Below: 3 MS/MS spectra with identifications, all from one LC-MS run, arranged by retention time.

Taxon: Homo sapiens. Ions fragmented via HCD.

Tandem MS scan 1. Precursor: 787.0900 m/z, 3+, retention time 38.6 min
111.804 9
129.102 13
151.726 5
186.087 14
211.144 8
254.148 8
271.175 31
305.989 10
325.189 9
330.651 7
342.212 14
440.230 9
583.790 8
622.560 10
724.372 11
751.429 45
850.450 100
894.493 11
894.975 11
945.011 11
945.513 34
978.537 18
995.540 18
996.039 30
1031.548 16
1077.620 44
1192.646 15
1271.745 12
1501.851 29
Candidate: AGGLATTGTQPVLDVKPEAIHQR - highly likely, 90%
PTMs: none
Intensity explained: 65%
Cleavages seen: 10 of 22
Precursor neutral mass: 2358.248 Da
Residues whose order the peaks leave open: A1-G3, L4-A5, G8-Q10, P11-L13, P17-I20, H21-R23
Fragment matches: 186.087 = b3, 325.189 = internal QPV, 440.230 = y3, 751.429 = y13^2, 850.450 = y7, 894.493 = y16^2, 894.975 = b19-H2O^2, 945.011 = y17^2, 978.537 = y8, 995.540 = y18^2, 996.039 = y18^2+i, 1077.620 = y9, 1192.646 = y10, 1501.851 = y13

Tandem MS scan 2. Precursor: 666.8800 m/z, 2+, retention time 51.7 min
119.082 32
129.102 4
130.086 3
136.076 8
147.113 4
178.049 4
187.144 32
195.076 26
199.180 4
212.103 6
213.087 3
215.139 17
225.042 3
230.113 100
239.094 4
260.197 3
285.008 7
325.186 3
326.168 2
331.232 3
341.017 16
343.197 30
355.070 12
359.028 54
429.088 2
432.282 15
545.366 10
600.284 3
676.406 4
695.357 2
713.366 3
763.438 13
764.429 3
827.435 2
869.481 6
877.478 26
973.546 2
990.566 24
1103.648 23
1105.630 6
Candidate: TQLLNSMLTAIK - almost certain, 99%
PTMs: none
Intensity explained: 62%
Cleavages seen: 10 of 11
Precursor neutral mass: 1331.745 Da
Residues whose order the peaks leave open: T1-Q2
Fragment matches: 129.102 = y1-H2O, 130.086 = y1-NH3, 147.113 = y1, 187.144 = internal LT-CO, 212.103 = b2-H2O, 213.087 = b2-NH3, 215.139 = internal LT, 230.113 = b2, 260.197 = y2, 325.186 = b3-H2O, 326.168 = b3-NH3, 331.232 = y3, 343.197 = b3, 432.282 = y4, 545.366 = y5, 676.406 = y6, 763.438 = y7, 877.478 = y8, 973.546 = y9-NH3, 990.566 = y9, 1103.648 = y10

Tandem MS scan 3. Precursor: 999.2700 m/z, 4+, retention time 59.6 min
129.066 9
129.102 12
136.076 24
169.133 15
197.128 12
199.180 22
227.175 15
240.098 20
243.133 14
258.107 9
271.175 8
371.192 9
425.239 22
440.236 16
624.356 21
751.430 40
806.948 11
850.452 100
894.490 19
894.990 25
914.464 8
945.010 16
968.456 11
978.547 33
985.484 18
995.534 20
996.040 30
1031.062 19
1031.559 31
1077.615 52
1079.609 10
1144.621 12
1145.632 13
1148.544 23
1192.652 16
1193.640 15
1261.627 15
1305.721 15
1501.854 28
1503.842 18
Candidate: [Acetyl]-LYEC[Carbamidomethyl]NPVAYIIEQAGGLATTGTQPVLDVKPEAIHQR - highly likely, 90%
PTMs: acetylation on the N-terminus and carbamidomethylation on C4
Intensity explained: 82%
Cleavages seen: 13 of 35
Precursor neutral mass: 3993.051 Da
Residues whose order the peaks leave open: L1-A14, G15-L17, G21-Q23, P24-V25, P30-E31, A32-I33, H34-R36
Fragment matches: 129.066 = internal AG, 136.076 = immonium Y, 169.133 = internal PV-CO, 197.128 = internal PV, 199.180 = internal II-CO, 227.175 = internal II, 240.098 = internal EQ-H2O, 243.133 = internal IE, 258.107 = internal EQ, 371.192 = internal IEQ, 425.239 = internal PVLD, 440.236 = y3, 624.356 = y5, 751.430 = y13^2, 806.948 = y14-NH3^2, 850.452 = y7, 894.490 = y16^2, 894.990 = y16^2+i, 945.010 = y17^2, 978.547 = y8, 995.534 = y18^2, 996.040 = y18^2+i, 1031.062 = y19^2, 1031.559 = y19^2+i, 1077.615 = y9, 1144.621 = y22^2, 1192.652 = y10, 1305.721 = y11, 1501.854 = y13